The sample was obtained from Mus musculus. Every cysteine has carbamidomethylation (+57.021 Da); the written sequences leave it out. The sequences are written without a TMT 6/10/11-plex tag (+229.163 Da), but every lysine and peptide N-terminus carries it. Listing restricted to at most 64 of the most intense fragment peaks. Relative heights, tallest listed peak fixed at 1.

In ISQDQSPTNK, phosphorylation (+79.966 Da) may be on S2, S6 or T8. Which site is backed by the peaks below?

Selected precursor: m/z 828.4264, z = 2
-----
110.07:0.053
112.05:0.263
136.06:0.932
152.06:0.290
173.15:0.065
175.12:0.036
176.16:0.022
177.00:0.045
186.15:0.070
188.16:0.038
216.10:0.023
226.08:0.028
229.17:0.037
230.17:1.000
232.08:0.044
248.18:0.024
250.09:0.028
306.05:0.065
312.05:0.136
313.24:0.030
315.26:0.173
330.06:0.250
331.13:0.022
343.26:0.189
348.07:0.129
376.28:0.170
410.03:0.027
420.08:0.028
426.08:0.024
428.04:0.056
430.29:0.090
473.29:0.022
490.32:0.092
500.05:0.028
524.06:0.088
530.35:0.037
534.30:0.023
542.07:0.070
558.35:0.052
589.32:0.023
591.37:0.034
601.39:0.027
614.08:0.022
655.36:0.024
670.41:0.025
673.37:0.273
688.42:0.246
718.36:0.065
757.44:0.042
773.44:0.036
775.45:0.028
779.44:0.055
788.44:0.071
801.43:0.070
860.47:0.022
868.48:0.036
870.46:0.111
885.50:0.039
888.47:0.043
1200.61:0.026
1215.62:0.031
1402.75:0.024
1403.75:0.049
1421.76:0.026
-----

The site is S6: ISQDQS[Phospho]PTNK. Judged by y3 at 591.37 and y4 at 688.42, the fit is to S6 and not to T8. Take b2 at 430.29, b4 at 673.37 and b5 at 801.43: this evidence fits S6 and not S2.

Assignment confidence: near certain
Peak labels: whole tag 230.17, a1 315.26, SQD internal 331.13, b1 343.26, y1 376.28, b2 430.29, y2-NH3 473.29, y2 490.32, a3 530.35, b3 558.35, y3 591.37, b4-H2O 655.36, y4-H2O 670.41, b4 673.37, y4 688.42, y5-H3PO4 757.44, a5 773.44, parent-H3PO4^2 779.44, b5 801.43, b6-H3PO4 870.46, y6-H3PO4 885.50, y9-H3PO4 1215.62